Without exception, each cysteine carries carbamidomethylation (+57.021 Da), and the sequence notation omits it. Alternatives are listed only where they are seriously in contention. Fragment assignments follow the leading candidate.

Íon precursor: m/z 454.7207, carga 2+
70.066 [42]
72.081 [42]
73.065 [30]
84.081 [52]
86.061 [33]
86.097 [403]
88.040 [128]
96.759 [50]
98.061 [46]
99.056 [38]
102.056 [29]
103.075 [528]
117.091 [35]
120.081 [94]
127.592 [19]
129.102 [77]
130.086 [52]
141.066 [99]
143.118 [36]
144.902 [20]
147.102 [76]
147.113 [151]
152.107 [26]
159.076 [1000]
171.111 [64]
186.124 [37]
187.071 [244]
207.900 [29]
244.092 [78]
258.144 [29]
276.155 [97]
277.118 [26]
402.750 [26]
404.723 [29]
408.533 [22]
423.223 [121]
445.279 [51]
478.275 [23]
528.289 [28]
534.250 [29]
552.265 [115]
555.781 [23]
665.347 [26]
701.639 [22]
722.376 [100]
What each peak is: 147.11 [y1]; 276.16 [y2]; 423.22 [y3]; 552.27 [y4]; 665.35 [y5]; 722.38 [y6]; 187.07 [b2]; 244.09 [b3]; 129.10 [y1-18]; 130.09 [y1-17]; 258.14 [y2-18]; 534.25 [y4-18]; 88.04 [a1]; 159.08 [a2]; 143.12 [internal-GL-28]; 171.11 [internal-GL]; 277.12 [internal-EF]; 84.08 [K-17 immonium]; 86.10 [L/I immonium]; 102.06 [E immonium]; 120.08 [F immonium]
Top hit: DAGLEFEK
How sure: 99%
Modified residues: none
Monoisotopic mass: 907.4287 Da
Precursor mass error: -2.1 ppm
Share of listed intensity explained: 68%
Backbone bonds with an ion: 6 of 7
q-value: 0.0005
Source protein: MAGUK p55 subfamily member 2 (TRIADDRAFT_63748, B3RRY4)
Location: 261-268
Order not shown by the fragments: D1-A2

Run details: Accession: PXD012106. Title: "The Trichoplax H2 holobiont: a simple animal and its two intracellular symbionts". Organism(s): Trichoplax sp. H2. Sample details: material: whole animals. Proteins were proteolysed with trypsin. Setup: Q Exactive, HCD.